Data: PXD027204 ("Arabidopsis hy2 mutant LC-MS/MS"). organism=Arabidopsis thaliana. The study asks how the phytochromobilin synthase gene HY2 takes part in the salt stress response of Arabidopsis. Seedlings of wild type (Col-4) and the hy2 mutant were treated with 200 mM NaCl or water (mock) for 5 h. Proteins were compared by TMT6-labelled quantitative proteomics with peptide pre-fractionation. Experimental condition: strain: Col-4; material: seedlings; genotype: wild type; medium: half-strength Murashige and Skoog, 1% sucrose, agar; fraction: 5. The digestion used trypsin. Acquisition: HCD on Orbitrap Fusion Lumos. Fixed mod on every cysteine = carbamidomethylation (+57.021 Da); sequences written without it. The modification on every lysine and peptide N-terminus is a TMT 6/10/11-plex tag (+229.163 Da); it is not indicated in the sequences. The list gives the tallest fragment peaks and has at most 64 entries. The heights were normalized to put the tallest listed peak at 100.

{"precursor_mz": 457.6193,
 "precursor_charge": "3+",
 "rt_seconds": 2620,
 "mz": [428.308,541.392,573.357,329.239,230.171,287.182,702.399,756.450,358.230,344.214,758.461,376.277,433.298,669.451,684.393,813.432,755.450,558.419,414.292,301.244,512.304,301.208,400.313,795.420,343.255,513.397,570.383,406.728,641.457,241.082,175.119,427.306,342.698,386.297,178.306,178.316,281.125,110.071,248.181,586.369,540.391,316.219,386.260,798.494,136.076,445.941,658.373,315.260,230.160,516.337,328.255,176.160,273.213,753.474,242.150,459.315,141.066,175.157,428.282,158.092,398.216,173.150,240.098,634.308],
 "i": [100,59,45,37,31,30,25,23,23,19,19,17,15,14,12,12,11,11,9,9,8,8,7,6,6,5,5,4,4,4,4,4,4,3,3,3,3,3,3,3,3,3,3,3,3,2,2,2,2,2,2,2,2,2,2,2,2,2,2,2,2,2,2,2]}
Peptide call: VVLQEGT[Dehydrated]GK, probable, 90%
Modified residues: dehydration on T7; Formula: C56[13C]8H109N13[15N]2O17; Error: +1.9 ppm; Intensity explained: 66%; Backbone bonds with an ion: 8 of 8; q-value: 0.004; Precursor neutral mass: 1369.836 Da; Residues the ladder does not order: none
Labelled peaks: b(2) at 428.308, b(3) at 541.392, y(4) at 573.357, b(1) at 329.239, tag ion at 230.171, y(4)²⁺ at 287.182, y(5) at 702.399, y(1) at 376.277, y(2) at 433.298, b(4) at 669.451, y(5)-H2O at 684.393, y(6)-NH3 at 813.432, a(1) at 301.244, a(2) at 400.313, a(3) at 513.397, y(6)-H2O²⁺ at 406.728, a(4) at 641.457, y(5)-H2O²⁺ at 342.698, b(5) at 798.494, y(3) at 516.337, LQ internal at 242.150, GT[Dehydrated] internal at 141.066